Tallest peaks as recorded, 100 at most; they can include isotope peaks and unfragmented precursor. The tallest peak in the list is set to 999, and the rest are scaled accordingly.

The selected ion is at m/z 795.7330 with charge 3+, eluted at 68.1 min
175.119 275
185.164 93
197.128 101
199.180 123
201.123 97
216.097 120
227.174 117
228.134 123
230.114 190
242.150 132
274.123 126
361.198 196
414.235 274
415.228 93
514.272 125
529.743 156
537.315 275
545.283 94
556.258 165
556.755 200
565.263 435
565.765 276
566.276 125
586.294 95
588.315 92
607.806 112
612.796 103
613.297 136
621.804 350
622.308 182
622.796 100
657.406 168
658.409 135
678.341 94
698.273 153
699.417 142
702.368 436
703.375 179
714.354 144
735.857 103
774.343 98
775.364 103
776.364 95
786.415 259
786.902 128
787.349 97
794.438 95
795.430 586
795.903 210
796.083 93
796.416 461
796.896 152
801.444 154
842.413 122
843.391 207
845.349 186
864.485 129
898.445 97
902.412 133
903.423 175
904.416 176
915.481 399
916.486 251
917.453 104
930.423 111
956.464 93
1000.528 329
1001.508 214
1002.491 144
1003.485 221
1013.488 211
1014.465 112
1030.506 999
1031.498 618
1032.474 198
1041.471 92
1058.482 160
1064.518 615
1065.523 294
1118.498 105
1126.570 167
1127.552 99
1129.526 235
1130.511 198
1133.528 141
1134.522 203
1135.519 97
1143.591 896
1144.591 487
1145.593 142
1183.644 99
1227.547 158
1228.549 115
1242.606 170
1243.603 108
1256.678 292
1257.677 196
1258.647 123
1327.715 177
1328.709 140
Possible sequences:
1. RKNDAEESQALLDNVNNLWR 0.99
Precursor mass error: -2.6 ppm
Matched intensity: 50%
Backbone bonds with an ion: 15 of 19
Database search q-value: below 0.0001
Taxon: Nasonia vitripennis
Residues the ladder does not order: R1-D4, A5-E6
Peak identities:
175.119  y1
199.180  int. LL-CO
216.097  int. SQ
227.174  int. LL
228.134  int. NL
361.198  y2
514.272  b4
529.743  b9^2+
556.258  b10-H2O^2+
556.755  b10-NH3^2+
565.263  b10^2+
565.765  b10^2+ 13C
588.315  y4
612.796  b11-H2O^2+
613.297  b11-NH3^2+
621.804  b11^2+
622.308  b11^2+ 13C
678.341  b12^2+
702.368  y5
703.375  y5 13C
714.354  b6
735.857  b13^2+
801.444  y6
842.413  b15^2+
843.391  b7
898.445  y7-NH3
915.481  y7
916.486  y7 13C
930.423  b8
956.464  b17^2+
1013.488  y8-NH3
1030.506  y8
1041.471  b9-NH3
1058.482  b9
1126.570  y9-NH3
1129.526  b10
1143.591  y9
1144.591  y9 13C
1145.593  y9 13C2
1242.606  b11
1243.603  b11 13C
1256.678  y10
1257.677  y10 13C
1327.715  y11
1328.709  y11 13C

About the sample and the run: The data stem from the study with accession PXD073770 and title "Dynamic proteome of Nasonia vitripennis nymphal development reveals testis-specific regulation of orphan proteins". This sample is of Nasonia vitripennis origin. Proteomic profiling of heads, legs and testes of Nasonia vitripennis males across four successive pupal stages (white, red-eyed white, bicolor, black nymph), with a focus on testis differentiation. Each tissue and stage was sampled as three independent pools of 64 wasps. Proteolytic enzyme: trypsin. Mass spectrometer used: Q Exactive HF.